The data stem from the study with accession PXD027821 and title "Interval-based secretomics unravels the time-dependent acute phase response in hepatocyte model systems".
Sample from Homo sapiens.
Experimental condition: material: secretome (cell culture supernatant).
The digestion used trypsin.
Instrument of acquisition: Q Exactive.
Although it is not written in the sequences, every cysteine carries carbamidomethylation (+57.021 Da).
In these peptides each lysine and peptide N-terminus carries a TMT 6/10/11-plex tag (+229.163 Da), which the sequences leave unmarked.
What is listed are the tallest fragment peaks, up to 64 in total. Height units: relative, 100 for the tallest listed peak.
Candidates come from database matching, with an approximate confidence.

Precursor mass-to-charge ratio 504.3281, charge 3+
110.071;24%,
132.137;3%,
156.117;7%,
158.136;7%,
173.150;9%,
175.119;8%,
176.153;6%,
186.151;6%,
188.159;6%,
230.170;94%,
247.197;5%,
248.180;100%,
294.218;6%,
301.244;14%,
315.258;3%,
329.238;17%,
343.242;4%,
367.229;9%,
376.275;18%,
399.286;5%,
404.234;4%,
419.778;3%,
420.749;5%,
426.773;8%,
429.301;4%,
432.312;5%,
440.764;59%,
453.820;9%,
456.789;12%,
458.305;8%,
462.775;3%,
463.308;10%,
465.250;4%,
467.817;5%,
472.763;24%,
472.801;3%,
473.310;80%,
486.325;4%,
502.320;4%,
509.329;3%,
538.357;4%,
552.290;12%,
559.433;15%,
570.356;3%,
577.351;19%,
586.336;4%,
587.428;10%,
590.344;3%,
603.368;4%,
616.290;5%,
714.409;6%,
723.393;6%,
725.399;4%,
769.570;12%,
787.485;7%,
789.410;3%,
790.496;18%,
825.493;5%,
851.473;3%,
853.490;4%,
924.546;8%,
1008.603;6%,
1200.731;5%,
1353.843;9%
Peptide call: KPIHNSK
Certainty: almost certain
Mods: only the fixed ones; Cleavages seen: 5 of 6; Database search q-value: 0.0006
Peak identities:
110.071,H immonium
230.170,cleaved tag
294.218,b1^2
376.275,y1
399.286,b3^2
462.775,y6^2
463.308,y2
467.817,b4^2
559.433,a1
577.351,y3
587.428,b1
714.409,y4
769.570,a3
924.546,y6